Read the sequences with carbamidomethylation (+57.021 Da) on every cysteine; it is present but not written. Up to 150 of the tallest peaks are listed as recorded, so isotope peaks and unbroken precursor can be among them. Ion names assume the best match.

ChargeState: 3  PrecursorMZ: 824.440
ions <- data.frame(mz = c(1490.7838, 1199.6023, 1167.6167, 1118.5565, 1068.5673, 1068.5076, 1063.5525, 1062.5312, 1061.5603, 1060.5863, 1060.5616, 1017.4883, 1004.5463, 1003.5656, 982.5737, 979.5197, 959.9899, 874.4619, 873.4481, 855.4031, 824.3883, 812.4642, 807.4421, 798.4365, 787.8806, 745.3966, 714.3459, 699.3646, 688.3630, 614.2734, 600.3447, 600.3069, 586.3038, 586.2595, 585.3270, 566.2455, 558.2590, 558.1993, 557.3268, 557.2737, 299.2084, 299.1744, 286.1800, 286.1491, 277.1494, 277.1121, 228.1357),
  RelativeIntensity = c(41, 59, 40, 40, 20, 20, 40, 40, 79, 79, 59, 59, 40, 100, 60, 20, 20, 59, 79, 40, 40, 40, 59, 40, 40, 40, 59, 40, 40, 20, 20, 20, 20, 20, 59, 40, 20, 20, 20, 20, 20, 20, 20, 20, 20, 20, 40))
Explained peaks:
ion	m/z
y7	807.4421
y9 +PV	1003.5656
y10 +G	1060.5863
y13 2+ +SDL	688.3630
y15 2+ +GG	745.3966
b6	585.3270
b7 +N	699.3646
b8 +I	812.4642
b10 +GI	982.5737
int GIG	228.1357
Match: AISDVVNIGIGGSDLGPVM[Oxidation]VTEALK [0.90]
Calculated monoisotopic mass: 2470.2989 Da | Share of listed intensity explained: 31% | Backbone bonds with an ion: 8 of 24 | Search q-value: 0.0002

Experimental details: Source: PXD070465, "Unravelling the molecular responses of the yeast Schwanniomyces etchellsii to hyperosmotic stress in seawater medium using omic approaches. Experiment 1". Conditions of this sample: organism: Schwanniomyces etchellsii; strain: CECT 11406; material: yeast cells. Protease for the digest: trypsin. Mass spectrometer used: TripleTOF 6600+.